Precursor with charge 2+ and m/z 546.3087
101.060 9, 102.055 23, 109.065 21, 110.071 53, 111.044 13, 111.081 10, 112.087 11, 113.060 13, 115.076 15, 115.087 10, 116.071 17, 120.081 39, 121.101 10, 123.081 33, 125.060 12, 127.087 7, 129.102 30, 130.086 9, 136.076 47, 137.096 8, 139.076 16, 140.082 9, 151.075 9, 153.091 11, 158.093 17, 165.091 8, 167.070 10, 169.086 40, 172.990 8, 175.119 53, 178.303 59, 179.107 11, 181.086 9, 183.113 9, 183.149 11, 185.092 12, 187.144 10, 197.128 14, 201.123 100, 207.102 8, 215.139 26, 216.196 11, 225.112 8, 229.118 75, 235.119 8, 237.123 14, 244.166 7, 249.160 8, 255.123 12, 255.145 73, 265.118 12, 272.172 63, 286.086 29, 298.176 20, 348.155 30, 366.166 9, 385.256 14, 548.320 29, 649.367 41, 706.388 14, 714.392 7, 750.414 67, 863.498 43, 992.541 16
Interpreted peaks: 201.12 a2, 229.12 b2, 255.15 y2-NH3, 750.41 y6, 272.17 y2, 175.12 y1, 136.08 immonium Y, 863.50 y7, 649.37 y5, 348.16 internal-TTY-H2O, 548.32 y4, 215.14 internal-IT, 102.06 immonium E, 158.09 y1-NH3, 992.54 y8, 197.13 internal-IT-H2O, 237.12 internal-TY-CO, 385.26 y3, 265.12 internal-TY, 112.09 immonium R-NH3, 187.14 internal-IT-CO, 366.17 internal-TTY
Best hit: VEITTYIPR
Estimated probability: 99%
Chemical formula: C50H82N12O15; Calculated monoisotopic mass: 1090.6023 Da; Precursor error: +0.5 ppm; Explained intensity: 54%; Source protein: Tyrosinase copper-binding domain-containing protein (O3P69_015327, A0AAW0T6A2); Location: 469-477; Taxon: Scylla paramamosain; Termini: one end was not made by the enzyme

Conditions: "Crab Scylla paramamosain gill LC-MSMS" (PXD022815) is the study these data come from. Species of origin: Scylla paramamosain. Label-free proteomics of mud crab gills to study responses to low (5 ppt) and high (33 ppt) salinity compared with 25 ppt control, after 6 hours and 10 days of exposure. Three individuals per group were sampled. The proteins were cleaved with trypsin. MS/MS on Orbitrap Fusion Lumos, fragmentation by HCD.